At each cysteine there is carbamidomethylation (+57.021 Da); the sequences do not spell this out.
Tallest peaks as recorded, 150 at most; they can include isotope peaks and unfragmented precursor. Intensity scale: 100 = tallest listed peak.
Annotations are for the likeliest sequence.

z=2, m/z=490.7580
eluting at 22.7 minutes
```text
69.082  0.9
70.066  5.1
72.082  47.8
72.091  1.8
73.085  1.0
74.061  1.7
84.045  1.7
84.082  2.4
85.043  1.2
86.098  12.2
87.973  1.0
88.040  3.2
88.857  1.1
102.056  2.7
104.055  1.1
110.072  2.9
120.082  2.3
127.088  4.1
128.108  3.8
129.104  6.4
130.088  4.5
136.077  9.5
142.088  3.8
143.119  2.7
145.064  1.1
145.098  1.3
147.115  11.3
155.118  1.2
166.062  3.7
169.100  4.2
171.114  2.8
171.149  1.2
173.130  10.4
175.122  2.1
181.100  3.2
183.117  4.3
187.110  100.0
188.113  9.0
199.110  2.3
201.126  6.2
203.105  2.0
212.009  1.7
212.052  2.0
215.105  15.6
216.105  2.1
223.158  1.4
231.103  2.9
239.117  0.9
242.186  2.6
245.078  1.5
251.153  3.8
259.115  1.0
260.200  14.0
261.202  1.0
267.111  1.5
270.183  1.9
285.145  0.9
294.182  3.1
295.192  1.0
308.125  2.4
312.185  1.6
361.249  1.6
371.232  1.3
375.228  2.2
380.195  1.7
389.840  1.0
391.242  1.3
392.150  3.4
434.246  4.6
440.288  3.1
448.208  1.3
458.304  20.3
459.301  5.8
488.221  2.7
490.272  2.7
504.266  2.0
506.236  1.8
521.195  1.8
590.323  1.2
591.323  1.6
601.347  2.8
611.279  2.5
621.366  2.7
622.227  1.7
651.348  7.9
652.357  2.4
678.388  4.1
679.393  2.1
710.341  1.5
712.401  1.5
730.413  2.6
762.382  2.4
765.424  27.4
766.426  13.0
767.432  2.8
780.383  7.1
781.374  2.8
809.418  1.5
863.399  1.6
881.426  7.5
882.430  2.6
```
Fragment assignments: 147.115 = y1 +K, 260.200 = y2 +I, 375.228 = y3 +D, 504.266 = y4 +E, 651.348 = y5 +F, 780.383 = y6 +E, 881.426 = y7 +T, 201.126 = b2 +VT, 129.104 = y1-H2O, 130.088 = y1-NH3, 242.186 = y2-H2O, 762.382 = y6-H2O, 183.117 = b2-H2O, 173.130 = a2, 392.150 = int(FED), 521.195 = int(EFED), 72.082 = V immonium, 74.061 = T immonium, 84.045 = E-H2O immonium, 84.082 = K-NH3 immonium, 86.098 = L/I immonium, 88.040 = D immonium, 102.056 = E immonium, 120.082 = F immonium, 73.085 = V immonium M+1, 261.202 = y2 M+1, 652.357 = y5 M+1, 882.430 = y7 M+1
Assignment: VTEFEDIK (99%)
Modified residues: none | Chemical formula: C44H69N9O16 | Calculated mass: 979.4862 Da | Precursor mass error: +15.5 ppm | Matched intensity: 34% | Bond coverage: 7 of 7 | Observed mass: 979.501 Da | Order taken from the database: none

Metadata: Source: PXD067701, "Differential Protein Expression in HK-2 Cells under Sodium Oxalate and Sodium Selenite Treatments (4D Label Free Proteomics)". Species: Homo sapiens. The sample: strain: HK-2; material: cells. Digestion of the proteins employed trypsin. Recorded with HCD fragmentation (instrument: Q Exactive).